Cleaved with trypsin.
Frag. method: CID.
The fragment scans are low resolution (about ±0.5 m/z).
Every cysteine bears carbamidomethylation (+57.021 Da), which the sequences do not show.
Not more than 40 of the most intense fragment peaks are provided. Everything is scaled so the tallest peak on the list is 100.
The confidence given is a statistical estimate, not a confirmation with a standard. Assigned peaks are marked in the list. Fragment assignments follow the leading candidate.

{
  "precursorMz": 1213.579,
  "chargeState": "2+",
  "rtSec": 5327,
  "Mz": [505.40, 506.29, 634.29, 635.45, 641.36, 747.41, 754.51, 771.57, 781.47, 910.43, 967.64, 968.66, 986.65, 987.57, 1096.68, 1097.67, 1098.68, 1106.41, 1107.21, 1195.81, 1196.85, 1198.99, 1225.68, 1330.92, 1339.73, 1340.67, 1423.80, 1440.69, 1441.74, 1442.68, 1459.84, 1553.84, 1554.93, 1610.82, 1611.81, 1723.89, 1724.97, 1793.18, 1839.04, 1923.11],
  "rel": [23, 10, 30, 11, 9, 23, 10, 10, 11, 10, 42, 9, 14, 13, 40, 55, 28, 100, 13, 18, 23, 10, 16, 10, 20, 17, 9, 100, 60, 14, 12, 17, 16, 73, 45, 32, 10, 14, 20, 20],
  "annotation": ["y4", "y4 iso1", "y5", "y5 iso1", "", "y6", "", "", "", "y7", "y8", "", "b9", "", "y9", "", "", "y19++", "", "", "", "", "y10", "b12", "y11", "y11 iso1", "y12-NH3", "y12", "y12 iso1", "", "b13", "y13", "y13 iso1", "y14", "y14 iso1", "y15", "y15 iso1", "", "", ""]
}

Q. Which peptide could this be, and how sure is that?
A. SKPFENLGITNEEGYIETNDR - 0.99

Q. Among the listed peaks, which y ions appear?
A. y4, y5, y6, y7, y8, y9, y10, y11, y12, y13, y14, y15 and y19.

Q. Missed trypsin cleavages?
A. It has none.

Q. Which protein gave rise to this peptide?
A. Thioredoxin reductase (trxB, P80880), residues 245 to 265.

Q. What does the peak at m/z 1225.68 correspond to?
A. m/z 1225.68 is labelled y10, which refers to the last 10 residues (EEGYIETNDR), charge 1+.